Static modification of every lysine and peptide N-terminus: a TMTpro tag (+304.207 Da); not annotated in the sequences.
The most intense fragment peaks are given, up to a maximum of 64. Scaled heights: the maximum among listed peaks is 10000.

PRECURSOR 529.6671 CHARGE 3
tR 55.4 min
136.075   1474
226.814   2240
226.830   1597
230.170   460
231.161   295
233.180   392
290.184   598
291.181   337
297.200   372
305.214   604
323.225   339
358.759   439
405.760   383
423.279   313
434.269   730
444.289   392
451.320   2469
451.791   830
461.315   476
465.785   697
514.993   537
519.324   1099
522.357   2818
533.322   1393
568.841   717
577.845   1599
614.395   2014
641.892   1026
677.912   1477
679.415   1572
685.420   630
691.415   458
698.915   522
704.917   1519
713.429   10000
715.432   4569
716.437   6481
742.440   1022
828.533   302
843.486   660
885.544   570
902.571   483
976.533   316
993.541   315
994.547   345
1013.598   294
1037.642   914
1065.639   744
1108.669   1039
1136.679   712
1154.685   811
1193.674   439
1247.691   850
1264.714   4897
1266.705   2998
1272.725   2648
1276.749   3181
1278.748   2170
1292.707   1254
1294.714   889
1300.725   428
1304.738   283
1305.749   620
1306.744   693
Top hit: RLGLTGYAK (confidence 0.99)
Formula: C60[13C]14H125N15[15N]4O18 | Share of listed intensity explained: 25% | Bond coverage: 7 of 8 | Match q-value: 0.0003 | Precursor neutral mass: 1585.979 Da | Residues the ladder does not order: G3-L4
Annotated peaks:
* 136.075 = imm Y
* 231.161 = b(1)^2+
* 305.214 = tag ion
* 423.279 = b(5)^2+
* 451.320 = y(1)
* 451.791 = b(6)^2+
* 461.315 = b(1)
* 522.357 = y(2)
* 533.322 = b(7)^2+
* 568.841 = b(8)^2+
* 614.395 = b(3)-17
* 685.420 = y(3)
* 742.440 = y(4)
* 828.533 = b(5)-17
* 843.486 = y(5)
* 885.544 = b(6)-17
* 902.571 = b(6)
* 1013.598 = y(7)
* 1037.642 = a(7)
* 1065.639 = b(7)
* 1108.669 = y(8)-18
* 1136.679 = b(8)

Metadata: Peptides were produced with trypsin as the protease. The mass spectrometer was Orbitrap Fusion Lumos.